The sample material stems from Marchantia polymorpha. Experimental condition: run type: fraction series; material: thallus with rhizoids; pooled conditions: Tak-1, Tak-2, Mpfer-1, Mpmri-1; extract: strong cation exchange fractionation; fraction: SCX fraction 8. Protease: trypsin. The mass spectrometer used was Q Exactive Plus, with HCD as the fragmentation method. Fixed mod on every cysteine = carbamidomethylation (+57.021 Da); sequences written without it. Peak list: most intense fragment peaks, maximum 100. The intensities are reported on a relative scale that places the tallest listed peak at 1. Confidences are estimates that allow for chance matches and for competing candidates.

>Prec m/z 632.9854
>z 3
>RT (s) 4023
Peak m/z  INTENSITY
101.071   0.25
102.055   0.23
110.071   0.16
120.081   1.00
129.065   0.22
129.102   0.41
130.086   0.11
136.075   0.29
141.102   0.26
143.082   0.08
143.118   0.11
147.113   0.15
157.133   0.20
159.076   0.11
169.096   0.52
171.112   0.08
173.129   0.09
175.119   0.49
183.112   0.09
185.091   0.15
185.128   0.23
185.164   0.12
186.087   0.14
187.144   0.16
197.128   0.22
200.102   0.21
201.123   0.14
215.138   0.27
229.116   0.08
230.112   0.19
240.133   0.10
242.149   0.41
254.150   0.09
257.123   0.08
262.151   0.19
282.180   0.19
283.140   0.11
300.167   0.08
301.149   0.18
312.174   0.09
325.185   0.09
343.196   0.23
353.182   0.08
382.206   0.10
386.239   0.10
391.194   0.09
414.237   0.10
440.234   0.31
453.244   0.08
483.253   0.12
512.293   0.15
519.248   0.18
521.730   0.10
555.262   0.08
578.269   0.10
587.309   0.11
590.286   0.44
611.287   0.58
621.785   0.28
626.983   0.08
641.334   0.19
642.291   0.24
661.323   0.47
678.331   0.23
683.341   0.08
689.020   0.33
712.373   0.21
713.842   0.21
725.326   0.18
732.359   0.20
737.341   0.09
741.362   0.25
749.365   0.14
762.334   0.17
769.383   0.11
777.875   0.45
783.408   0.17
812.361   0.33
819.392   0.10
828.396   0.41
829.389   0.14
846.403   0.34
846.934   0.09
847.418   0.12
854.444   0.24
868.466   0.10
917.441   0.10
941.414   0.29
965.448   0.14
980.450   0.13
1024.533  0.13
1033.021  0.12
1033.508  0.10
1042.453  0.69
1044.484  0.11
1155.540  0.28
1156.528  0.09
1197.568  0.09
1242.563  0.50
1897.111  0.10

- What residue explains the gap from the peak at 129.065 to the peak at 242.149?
  The gap comes to 113.084. The residue that fits is leucine or isoleucine (L/I), residue mass 113.084.

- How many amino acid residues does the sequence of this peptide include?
  Residues: 19.

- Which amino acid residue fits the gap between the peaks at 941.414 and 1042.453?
  The residue matching the gap of 101.039 is threonine (T), residue mass 101.048.

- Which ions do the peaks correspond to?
  a2 (101.071); imm. E (102.055); imm. H (110.071); b2 (129.065); y1 (175.119); internal-GAA (200.102); internal-TGA (230.112); b3 (242.149); internal-TGAA (301.149); b4-H2O (325.185); b4 (343.196); b5-H2O (382.206); b6-H2O (453.244); y9++ (521.730); y10++ (578.269); y5 (611.287); y11++ (621.785); parent-H2O+++ (626.983); y12++ (678.331); y13++ (713.842); y6 (725.326); y14++ (749.365); y15++ (777.875); y7 (812.361); y16-H2O++ (819.392); y16++ (828.396); y8 (941.414); y9 (1042.453); y10 (1155.540); y11 (1242.563)

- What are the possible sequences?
  GALTGAALSLTESNPSHDR - 0.99

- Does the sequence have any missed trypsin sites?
  None were missed.